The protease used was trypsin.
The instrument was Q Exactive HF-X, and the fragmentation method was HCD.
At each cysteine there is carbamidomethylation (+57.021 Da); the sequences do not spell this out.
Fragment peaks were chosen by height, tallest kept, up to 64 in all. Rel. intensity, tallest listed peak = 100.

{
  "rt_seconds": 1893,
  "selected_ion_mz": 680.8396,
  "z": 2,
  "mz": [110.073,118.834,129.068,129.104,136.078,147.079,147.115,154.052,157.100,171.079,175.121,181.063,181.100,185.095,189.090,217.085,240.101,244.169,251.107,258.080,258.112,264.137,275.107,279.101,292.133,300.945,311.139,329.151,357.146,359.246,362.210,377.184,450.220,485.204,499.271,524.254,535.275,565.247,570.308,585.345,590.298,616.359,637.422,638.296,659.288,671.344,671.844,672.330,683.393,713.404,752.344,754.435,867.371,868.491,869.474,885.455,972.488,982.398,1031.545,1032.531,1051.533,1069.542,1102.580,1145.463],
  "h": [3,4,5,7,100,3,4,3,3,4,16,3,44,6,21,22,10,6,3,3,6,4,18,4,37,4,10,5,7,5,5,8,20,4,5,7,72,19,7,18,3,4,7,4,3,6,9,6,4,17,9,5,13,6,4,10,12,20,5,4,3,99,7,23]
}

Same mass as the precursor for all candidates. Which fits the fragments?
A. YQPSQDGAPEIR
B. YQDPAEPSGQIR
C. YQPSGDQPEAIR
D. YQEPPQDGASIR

C, which is YQPSGDQPEAIR. The b and y ions that match come to 7 for A, 4 for B, 9 for C and 4 for D.

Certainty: almost certain, 99%
Peak identities: {"y1": 175.121, "y3": 359.246, "y5": 585.345, "y6": 713.404, "y8": 885.455, "y9": 972.488, "y10": 1069.542, "y10^2": 535.275, "b2": 292.133, "y10-18": 1051.533, "y11-18^2": 590.298, "b2-17": 275.107, "a2": 264.137, "parent-17^2": 672.330, "int. PS-28": 157.100, "int. PS": 185.095, "int. PSGD": 357.146, "int. PSGDQ": 485.204, "immonium Y": 136.078}
Likely also present: SEYDDNNFSDR, 2+, precursor 681.28. Ions: b2 217.085, y3 377.184, y4 524.254, y5 638.296, y6 752.344, y7 867.371, y8 982.398, y9 1145.463